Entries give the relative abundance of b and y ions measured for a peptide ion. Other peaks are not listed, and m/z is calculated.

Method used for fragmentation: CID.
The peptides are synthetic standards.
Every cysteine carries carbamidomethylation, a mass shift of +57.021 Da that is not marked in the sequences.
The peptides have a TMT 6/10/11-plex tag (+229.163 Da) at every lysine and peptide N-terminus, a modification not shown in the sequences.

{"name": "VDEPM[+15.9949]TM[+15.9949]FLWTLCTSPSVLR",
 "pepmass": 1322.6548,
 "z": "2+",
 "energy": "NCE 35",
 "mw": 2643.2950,
 "ms2": [[444.2656, 100, "b2"], [573.3082, 75, "b3"], [919.4666, 50, "y8"], [1032.5507, 50, "y9"], [1133.5983, 75, "y10"], [1432.7617, 25, "y12"], [1579.8301, 25, "y13"]]}

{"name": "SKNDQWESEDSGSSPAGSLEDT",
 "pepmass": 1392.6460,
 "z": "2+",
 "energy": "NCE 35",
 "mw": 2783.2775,
 "ms2": [[674.4601, 4, "b2"], [788.5031, 7, "b3"], [789.3625, 32, "y8"], [876.3945, 7, "y9"], [903.5300, 60, "b4"], [911.4364, 6, "b12(2+)"], [954.9525, 1, "b13(2+)"], [963.4266, 6, "y10"], [998.4684, 6, "b14(2+)"], [1020.4480, 3, "y11"], [1031.5886, 15, "b5"], [1046.9949, 7, "b15(2+)"], [1082.5134, 18, "b16(2+)"], [1107.4800, 18, "y12"], [1111.0240, 9, "b17(2+)"], [1154.5402, 12, "b18(2+)"], [1211.0822, 15, "b19(2+)"], [1217.6678, 13, "b6"], [1222.5070, 6, "y13"], [1234.5486, 4, "y21(2+)"], [1275.6034, 40, "b20(2+)"], [1333.1169, 100, "b21(2+)"], [1346.7104, 29, "b7"], [1351.5496, 15, "y14"], [1433.7426, 6, "b8"], [1438.5815, 6, "y15"], [1562.7852, 13, "b9"], [1567.6241, 7, "y16"], [1677.8120, 65, "b10"], [1764.8441, 12, "b11"], [1821.8656, 9, "b12"], [1881.7621, 16, "y18"], [1908.8976, 10, "b13"], [1995.9296, 19, "b14"], [1996.7891, 12, "y19"]]}

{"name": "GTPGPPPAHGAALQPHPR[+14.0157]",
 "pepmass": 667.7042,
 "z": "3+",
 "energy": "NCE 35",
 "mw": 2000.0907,
 "ms2": [[189.1346, 2, "y1"], [212.1268, 4, "y3(2+)"], [260.6532, 2, "y4(2+)"], [286.1874, 14, "y2"], [287.1917, 5, "b1"], [381.2245, 7, "y6(2+)"], [388.2393, 13, "b2"], [416.7430, 3, "y7(2+)"], [423.2463, 4, "y3"], [452.2616, 4, "y8(2+)"], [480.7723, 9, "y9(2+)"], [485.2921, 3, "b3"], [520.2990, 58, "y4"], [521.2876, 98, "b9(2+)"], [542.3136, 33, "b4"], [549.7983, 75, "b10(2+)"], [584.8203, 7, "y11(2+)"], [585.3169, 94, "b11(2+)"], [620.8354, 100, "b12(2+)"], [633.3467, 26, "y12(2+)"], [639.3663, 27, "b5"], [648.3576, 81, "y5"], [677.3774, 19, "b13(2+)"], [681.8731, 20, "y13(2+)"], [730.3995, 22, "y14(2+)"], [736.4191, 17, "b6"], [741.4067, 90, "b14(2+)"], [758.9102, 11, "y15(2+)"], [761.4417, 32, "y6"], [789.9331, 10, "b15(2+)"], [807.4366, 9, "y16(2+)"], [832.4788, 33, "y7"], [833.4719, 23, "b7"], [857.9604, 15, "y17(2+)"], [858.4626, 26, "b16(2+)"], [903.5159, 22, "y8"], [904.5090, 51, "b8"], [906.9890, 19, "b17(2+)"], [960.5374, 39, "y9"], [1041.5679, 3, "b9"], [1097.5963, 6, "y10"], [1098.5894, 12, "b10"], [1168.6334, 1, "y11"], [1169.6265, 4, "b11"], [1265.6862, 3, "y12"], [1362.7389, 1, "y13"]]}

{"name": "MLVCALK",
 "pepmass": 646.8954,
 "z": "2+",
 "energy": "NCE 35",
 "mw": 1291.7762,
 "ms2": [[360.7174, 36, "y4(2+)"], [361.2107, 64, "b1"], [376.2757, 53, "y1"], [466.7937, 13, "y6(2+)"], [474.2948, 64, "b2"], [489.3598, 30, "y2"], [560.3969, 30, "y3"], [573.3632, 59, "b3"], [720.4276, 89, "y4"], [733.3938, 20, "b4"], [804.4309, 25, "b5"], [819.4960, 60, "y5"], [917.5150, 28, "b6"], [932.5800, 100, "y6"]]}